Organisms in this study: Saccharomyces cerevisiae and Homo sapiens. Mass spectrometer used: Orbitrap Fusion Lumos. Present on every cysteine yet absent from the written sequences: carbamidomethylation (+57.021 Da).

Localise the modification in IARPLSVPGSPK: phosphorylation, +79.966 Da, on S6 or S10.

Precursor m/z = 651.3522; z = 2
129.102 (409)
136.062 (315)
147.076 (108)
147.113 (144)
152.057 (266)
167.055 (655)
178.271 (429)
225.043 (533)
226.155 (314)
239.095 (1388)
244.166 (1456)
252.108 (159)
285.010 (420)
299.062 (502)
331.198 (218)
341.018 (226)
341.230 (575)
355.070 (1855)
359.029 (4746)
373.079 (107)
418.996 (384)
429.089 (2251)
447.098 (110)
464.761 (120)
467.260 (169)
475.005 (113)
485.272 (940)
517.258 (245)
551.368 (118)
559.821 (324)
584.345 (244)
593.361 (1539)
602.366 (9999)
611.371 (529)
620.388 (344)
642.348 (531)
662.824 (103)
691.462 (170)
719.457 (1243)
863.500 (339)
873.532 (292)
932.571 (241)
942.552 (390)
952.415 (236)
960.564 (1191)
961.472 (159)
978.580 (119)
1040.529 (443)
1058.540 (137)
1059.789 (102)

The peptide is IARPLS(ph)VPGSPK, with the modification on S6. S6, not S10, is consistent with y3 at 331.198, y5 at 485.272 and y6 at 584.345.

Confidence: very high, 99%
Annotated peaks:
147.113,y1
244.166,y2
331.198,y3
485.272,y5
584.345,y6
961.472,y9
341.230,b3
551.368,b5
1058.540,b10
129.102,y1-H2O
226.155,y2-H2O
467.260,y5-H2O
863.500,y9-H3PO4
620.388,b6-H3PO4
719.457,b7-H3PO4
873.532,b9-H3PO4
960.564,b10-H3PO4
1040.529,b10-H2O
602.366,precursor-H3PO4++
642.348,precursor-H2O++